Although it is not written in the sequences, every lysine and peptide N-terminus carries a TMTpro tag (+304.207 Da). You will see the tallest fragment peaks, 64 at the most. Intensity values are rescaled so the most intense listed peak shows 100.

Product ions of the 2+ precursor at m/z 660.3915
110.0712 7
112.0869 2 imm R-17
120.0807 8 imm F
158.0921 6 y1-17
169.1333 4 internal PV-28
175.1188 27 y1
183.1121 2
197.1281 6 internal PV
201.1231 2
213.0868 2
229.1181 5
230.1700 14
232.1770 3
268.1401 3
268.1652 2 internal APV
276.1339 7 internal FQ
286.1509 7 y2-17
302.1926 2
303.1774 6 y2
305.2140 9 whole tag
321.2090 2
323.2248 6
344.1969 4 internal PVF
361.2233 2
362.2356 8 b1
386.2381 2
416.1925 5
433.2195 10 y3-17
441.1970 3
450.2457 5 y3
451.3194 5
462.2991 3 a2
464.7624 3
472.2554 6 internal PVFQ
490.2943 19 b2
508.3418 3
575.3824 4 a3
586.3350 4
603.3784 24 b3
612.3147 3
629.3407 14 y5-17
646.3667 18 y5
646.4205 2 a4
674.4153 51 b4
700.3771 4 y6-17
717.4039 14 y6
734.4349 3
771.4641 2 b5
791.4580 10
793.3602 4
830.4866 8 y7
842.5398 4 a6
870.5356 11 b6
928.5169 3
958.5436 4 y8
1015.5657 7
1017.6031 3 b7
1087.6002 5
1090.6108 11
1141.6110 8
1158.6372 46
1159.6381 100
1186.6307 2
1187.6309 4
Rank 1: GQLAPVFQR
ID confidence: almost certain
Alternative assignments: none
Modifications: only the fixed ones; Intensity explained: 52%; Bonds covered: 8 of 8; Protein: Conserved oligomeric Golgi complex subunit 8 (Cog8, Q9JJA2); Protein positions: 371-379; Protein's organism: Mus musculus; Precursor neutral mass: 1318.768 Da; Order not fixed by the main ion series: none

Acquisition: The biological material was derived from Mus musculus. Sample conditions: strain: C57BL/6J; genotype: wild type; mixed in run: ages 6, 15, 24 and 30 months. The digest was prepared with trypsin. Spectra were acquired on Orbitrap Fusion Lumos.